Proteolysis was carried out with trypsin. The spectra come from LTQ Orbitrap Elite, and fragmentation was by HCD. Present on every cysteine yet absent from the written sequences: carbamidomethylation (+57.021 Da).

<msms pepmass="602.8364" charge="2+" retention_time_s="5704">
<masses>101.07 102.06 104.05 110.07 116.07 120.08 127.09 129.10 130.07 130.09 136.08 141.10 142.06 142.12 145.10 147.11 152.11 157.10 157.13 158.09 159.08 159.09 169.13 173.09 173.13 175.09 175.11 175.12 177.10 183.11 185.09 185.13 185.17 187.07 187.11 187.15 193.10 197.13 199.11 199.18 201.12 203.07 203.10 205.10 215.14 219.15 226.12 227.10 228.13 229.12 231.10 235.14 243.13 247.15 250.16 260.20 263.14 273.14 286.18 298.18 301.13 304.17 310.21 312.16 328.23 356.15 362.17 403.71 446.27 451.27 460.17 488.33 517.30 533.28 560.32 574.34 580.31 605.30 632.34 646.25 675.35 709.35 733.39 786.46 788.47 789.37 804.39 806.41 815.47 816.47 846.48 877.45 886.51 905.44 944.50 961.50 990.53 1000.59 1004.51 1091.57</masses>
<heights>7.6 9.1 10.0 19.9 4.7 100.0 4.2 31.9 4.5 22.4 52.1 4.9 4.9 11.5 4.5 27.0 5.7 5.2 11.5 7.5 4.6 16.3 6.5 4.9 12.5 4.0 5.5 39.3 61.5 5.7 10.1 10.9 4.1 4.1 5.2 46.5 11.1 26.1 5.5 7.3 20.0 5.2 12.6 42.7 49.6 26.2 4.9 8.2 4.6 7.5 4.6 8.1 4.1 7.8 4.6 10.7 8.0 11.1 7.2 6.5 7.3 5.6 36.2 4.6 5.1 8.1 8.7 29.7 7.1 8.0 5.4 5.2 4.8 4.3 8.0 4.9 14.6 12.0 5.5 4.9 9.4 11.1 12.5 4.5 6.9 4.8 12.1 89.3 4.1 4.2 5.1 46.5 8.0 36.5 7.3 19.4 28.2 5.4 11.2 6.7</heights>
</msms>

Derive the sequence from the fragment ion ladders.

Precursor record: m/z 602.8364 | charge 2+ | neutral mass 1203.658 Da.

y ladder, starting at 19.018 for water plus a proton, read from the C-terminus:
y1 175.12: +156.10 = R
y3 451.27: +276.15 = maybe L/I + Y; order not shown
y4 580.31: +129.04 = E
y5 709.35: +129.04 = E
y6 806.41: +97.06 = P
y7 877.45: +71.04 = A
y8 990.53: +113.08 = L/I
y9 1091.57: +101.04 = T
Last y -> MH+ (whole peptide): 113.10 = L/I

Here is the b series, read from the N-terminus and starting from a proton (1.007):
b2 215.14: +214.13 = maybe L/I + T; order not shown
b3 328.23: +113.09 = L/I

Sequence with mass gaps: LTLAPEE{276.15}R. Mass does not tell L from I, so L stands for either.

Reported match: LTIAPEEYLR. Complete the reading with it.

Gap 276.15 -> YL (276.147)
Its calculated mass is 1203.650 Da, and the precursor gives 1203.658.

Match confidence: 99%
Peak assignments:
y1 175.12
y3 451.27
y4 580.31
y5 709.35
y6 806.41
y6^2 403.71
y7 877.45
y8 990.53
y9 1091.57
b2 215.14
b3 328.23
y1-17 158.09
b2-18 197.13
b3-18 310.21
a2 187.15
int(TIA) 286.18
int(PEE) 356.15
imm E 102.06
imm Y 136.08